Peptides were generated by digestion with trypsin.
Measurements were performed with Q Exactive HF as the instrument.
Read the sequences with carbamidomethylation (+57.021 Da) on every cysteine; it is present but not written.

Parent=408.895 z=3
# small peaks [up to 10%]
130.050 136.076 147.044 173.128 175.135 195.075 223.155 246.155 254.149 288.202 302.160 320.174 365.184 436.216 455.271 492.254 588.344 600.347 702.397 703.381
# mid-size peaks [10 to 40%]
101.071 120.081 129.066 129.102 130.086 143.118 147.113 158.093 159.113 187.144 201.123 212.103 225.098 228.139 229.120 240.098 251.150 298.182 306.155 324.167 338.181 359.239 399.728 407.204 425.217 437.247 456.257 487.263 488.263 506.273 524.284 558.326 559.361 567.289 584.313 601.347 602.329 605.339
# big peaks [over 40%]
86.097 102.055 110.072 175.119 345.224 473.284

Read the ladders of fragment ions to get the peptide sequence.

Precursor (3+) at m/z 408.895: neutral mass 1223.663 Da.

y series read C-terminus first; origin at water plus a proton (19.018):
y1 175.119: +156.101 = R
y2 288.202: +113.083 = L/I
y3 345.224: +57.022 = G
y4 473.284: +128.060 = Q
y5 602.329: +129.045 = E
What is left from the last y ion to MH+: 622.34 = a gap of unknown composition

b ladder from the N-terminus, baseline proton = 1.007:
b ion 324.167: +323.160 = a gap of unknown composition
b ion 437.247: +113.080 = L/I
b ion 524.284: +87.037 = S

Between the cleavages of b 524.284 and y 602.329, by the precursor mass: 99.06 = V

Result: {323.160}LSVEQGLR, incomplete where a mass is shown. I and L are not distinguished.

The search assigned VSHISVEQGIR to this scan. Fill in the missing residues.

323.160: VSH, 323.159 by calculation
Whole peptide: calculated 1223.662 Da, measured 1223.663.

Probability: 99%
Annotated peaks: 86.097 = Imm-L/I; 101.071 = Imm-Q; 102.055 = Imm-E; 110.072 = Imm-H; 158.093 = y1-NH3; 159.113 = a2; 173.128 = int IS-CO; 175.119 = y1; 201.123 = int IS; 223.155 = int HI-CO; 225.098 = int SH; 229.120 = int VE; 251.150 = int HI; 288.202 = y2; 306.155 = b3-H2O; 320.174 = int SHI-H2O; 324.167 = b3; 338.181 = int SHI; 345.224 = y3; 425.217 = int SHIS; 437.247 = b4; 455.271 = y4-H2O; 456.257 = y4-NH3; 473.284 = y4; 506.273 = b5-H2O; 524.284 = b5; 584.313 = y5-H2O; 602.329 = y5; 605.339 = b6-H2O